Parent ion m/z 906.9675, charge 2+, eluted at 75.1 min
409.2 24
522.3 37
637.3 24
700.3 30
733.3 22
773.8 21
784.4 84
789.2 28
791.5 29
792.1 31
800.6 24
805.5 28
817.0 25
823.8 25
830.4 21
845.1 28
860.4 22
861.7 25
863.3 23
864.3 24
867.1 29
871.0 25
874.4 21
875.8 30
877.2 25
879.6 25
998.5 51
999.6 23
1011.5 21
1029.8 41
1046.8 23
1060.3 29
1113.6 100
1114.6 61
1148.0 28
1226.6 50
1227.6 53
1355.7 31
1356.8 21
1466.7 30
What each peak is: y3 409.2, y4 522.3, y5 637.3, y6 784.4, y8 998.5, y9 1113.6, y10 1226.6, y11 1355.7, b6 700.3, y12-NH3 1466.7, b9-H2O 1011.5, y8 iso1 999.6, y9 iso1 1114.6, y11 iso1 1356.8
Best hit: LSEQELDTLFDIVYK
ID confidence: almost certain
Modifications: none | Calculated mass: 1811.9193 Da | Matched intensity: 46% | Backbone bonds with an ion: 8 of 14 | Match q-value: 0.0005 | Protein match: Metal binding protein (TCDM_08257, V5D8M5) | Observed mass: 1811.920 Da

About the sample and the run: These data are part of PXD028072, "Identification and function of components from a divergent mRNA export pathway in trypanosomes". The specimen is from Trypanosoma cruzi Dm28c. Recorded for this sample: strain: Dm28c; genotype: wild type. Digested with trypsin. Analysis was carried out on LTQ Orbitrap XL ETD. Low-resolution MS/MS; allow 0.5 m/z on fragment masses.